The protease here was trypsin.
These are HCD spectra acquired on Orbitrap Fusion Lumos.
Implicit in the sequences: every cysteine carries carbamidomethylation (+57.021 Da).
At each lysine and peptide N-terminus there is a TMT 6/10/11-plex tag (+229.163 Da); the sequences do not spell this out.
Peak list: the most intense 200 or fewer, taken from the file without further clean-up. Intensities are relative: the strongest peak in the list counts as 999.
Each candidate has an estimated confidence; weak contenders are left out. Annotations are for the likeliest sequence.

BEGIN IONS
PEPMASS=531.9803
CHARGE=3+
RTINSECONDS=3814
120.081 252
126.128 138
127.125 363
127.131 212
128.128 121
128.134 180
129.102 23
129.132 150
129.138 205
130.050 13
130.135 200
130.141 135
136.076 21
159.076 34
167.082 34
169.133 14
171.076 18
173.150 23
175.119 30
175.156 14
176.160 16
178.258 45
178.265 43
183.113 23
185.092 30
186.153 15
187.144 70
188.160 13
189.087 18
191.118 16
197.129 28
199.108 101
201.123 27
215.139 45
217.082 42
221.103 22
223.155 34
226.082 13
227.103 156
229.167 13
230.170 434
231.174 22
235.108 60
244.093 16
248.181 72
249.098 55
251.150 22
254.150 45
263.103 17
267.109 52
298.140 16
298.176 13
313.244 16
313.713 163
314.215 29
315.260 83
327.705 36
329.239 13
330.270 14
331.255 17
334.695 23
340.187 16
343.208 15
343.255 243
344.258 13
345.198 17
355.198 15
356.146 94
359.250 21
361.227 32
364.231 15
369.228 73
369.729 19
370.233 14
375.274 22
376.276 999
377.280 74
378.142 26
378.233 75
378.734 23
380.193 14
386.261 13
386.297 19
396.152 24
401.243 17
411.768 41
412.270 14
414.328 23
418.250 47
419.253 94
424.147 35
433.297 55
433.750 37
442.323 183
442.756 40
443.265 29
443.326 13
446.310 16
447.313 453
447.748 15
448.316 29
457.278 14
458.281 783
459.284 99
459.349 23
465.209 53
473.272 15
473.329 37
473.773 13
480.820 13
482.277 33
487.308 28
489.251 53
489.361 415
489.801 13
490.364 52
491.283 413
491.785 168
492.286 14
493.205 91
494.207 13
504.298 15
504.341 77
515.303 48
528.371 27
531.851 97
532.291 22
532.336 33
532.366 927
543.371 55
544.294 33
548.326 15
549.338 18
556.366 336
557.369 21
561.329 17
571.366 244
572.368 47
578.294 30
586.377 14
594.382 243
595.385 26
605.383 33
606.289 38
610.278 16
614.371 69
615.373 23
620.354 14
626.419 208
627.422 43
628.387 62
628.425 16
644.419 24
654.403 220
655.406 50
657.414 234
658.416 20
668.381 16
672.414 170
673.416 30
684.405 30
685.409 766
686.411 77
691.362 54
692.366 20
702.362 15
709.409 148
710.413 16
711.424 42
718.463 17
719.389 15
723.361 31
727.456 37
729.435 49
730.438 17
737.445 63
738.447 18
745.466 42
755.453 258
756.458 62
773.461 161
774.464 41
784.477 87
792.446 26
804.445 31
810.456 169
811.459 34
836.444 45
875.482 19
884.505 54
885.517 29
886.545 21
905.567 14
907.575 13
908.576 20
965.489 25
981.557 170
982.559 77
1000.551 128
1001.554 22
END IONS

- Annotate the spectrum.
  120.081 imm. F | 126.128 tag reporter | 127.125 tag reporter | 127.131 tag reporter | 128.128 tag reporter | 128.134 tag reporter | 129.132 tag reporter | 129.138 tag reporter | 130.135 tag reporter | 130.141 tag reporter | 230.170 intact tag | 231.174 intact tag isotope | 315.260 a1 | 343.255 b1 | 344.258 b1 isotope | 359.250 y1-NH3 | 376.276 y1 | 377.280 y1 isotope | 414.328 a2 | 442.323 b2 | 443.326 b2 isotope | 447.313 y2 | 448.316 y2 isotope | 528.371 a3 | 556.366 b3 | 557.369 b3 isotope | 594.382 y3 | 595.385 y3 isotope | 657.414 a4 | 658.416 a4 isotope | 668.381 b4-NH3 | 685.409 b4 | 686.411 b4 isotope | 709.409 y4 | 710.413 y4 isotope | 784.477 b5 | 792.446 y5-H2O | 810.456 y5 | 811.459 y5 isotope | 1000.551 b7 | 1001.554 b7 isotope

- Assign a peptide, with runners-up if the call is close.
  LVNEVTDFAK [confident]

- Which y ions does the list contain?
  y1, y2, y3, y4 and y5.

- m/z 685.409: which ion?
  It is b4 at m/z 685.409: the first 4 residues (LVNE), charge 1+.

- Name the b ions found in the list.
  b1, b2, b3, b4, b5 and b7.